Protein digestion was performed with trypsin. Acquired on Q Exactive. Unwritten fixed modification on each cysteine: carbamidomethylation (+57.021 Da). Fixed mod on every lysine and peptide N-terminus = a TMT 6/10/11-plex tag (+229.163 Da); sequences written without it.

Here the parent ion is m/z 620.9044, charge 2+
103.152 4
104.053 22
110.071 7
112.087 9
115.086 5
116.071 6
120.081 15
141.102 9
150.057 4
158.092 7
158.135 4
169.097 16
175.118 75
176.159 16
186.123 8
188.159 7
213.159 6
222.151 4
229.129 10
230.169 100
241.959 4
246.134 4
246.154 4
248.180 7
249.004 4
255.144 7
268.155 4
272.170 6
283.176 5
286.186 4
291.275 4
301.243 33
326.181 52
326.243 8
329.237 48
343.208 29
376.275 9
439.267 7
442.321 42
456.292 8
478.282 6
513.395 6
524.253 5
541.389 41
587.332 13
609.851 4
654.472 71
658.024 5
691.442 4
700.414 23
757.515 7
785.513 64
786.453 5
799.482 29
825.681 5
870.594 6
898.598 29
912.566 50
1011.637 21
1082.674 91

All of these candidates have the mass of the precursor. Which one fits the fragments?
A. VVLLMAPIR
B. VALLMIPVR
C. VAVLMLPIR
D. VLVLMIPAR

(D)

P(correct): 99%
Peak annotations:
230.169	intact tag
175.118	y1
654.472	b4
785.513	b5
326.181	y3-NH3
912.566	y8
329.237	b1
442.321	b2
541.389	b3
301.243	a1
343.208	y3
799.482	y7
898.598	b6
700.414	y6
104.053	M immonium
169.097	int(PA)
587.332	y5
229.129	y2-NH3
112.087	R-NH3 immonium
141.102	int(PA-CO)
456.292	y4
326.243	int(LVL)
158.092	y1-NH3
757.515	a5
439.267	y4-NH3
213.159	int(LV)
513.395	a3
246.154	y2